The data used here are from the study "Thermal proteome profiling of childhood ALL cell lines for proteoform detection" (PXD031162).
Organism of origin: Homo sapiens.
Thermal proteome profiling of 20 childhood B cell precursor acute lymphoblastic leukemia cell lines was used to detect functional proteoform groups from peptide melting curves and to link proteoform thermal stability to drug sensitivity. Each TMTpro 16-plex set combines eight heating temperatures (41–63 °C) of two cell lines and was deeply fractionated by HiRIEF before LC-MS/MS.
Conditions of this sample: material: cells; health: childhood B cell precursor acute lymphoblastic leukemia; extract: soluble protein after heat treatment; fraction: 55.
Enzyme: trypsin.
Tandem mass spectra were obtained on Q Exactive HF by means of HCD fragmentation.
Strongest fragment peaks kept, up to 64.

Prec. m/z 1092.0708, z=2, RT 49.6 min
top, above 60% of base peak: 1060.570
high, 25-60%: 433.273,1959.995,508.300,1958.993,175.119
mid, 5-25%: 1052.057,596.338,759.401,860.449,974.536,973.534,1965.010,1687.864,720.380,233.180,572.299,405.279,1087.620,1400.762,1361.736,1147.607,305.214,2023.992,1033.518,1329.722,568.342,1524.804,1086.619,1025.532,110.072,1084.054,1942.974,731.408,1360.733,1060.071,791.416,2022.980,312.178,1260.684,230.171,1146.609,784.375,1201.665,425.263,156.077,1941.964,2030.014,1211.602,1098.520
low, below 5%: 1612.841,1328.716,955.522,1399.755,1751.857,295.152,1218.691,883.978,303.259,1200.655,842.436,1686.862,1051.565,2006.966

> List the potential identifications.
[TMTpro]-QYYTLLNQAPDM[Oxidation]LHR (99%)

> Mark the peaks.
b1 = 433.273, y4-64 = 508.300, y1 = 175.119, b2 = 596.338, b3 = 759.401, b4 = 860.449, b5 13C = 974.536, b5 = 973.534, y6-64 = 720.380, y4 = 572.299, a1 = 405.279, b6 13C = 1087.620, y12-64 13C = 1361.736, cleaved tag = 305.214, y9-64 = 1033.518, a2 = 568.342, b6 = 1086.619, imm. H = 110.072, a3 = 731.408, y12-64 = 1360.733, parent-64^2 = 1060.071, y7-64 = 791.416, y2 = 312.178, y10-64 = 1146.609, y6 = 784.375, y3 = 425.263, b8 = 1328.716, b5-18 = 955.522, b9 = 1399.755, y2-17 = 295.152, b7 = 1200.655, b4-18 = 842.436, y14-64 = 1686.862

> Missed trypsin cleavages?
Zero.